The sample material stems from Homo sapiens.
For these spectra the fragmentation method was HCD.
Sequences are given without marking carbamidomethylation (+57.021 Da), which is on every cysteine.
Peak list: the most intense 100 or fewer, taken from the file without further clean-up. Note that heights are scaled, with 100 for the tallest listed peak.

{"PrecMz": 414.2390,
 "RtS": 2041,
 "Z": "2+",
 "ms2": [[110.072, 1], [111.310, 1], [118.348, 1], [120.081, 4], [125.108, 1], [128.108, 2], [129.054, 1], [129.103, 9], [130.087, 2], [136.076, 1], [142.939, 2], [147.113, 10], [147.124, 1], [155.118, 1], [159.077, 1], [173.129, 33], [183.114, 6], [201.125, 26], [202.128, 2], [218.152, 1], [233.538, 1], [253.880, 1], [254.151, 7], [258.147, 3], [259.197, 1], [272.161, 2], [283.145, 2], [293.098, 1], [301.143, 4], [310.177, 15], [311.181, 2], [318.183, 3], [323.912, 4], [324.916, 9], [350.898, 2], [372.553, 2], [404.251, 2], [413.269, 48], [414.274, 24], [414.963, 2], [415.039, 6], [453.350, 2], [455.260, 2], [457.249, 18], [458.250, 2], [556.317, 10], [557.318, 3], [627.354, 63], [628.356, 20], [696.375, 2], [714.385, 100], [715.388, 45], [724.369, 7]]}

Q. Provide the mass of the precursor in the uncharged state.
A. 826.463 Da = 2 × (m/z − 1.00728).

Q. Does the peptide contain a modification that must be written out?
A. No, nothing to report.

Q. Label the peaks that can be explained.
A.
y1	147.113
y2	310.177
y3	457.249
y4	556.317
y5	627.354
y6	714.385
b2	201.125
b3	272.161
y1-H2O	129.103
y1-NH3	130.087
y6-H2O	696.375
b2-H2O	183.114
b3-H2O	254.151
a2	173.129
internal SA	159.077
internal SAV	258.147
internal AVF	318.183
imm(F)	120.081
imm(Y)	136.076
b2 iso1	202.128
y2 iso1	311.181
y3 iso1	458.250
y4 iso1	557.318
y5 iso1	628.356
y6 iso1	715.388

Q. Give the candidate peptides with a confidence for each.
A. ISAVFYK (prob. 99%)

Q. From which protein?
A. Nebulette (NEBL, O76041), residues 590 to 596.

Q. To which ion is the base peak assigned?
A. The signal at m/z 714.385 corresponds to y6, namely the last 6 residues (SAVFYK), charge 1+.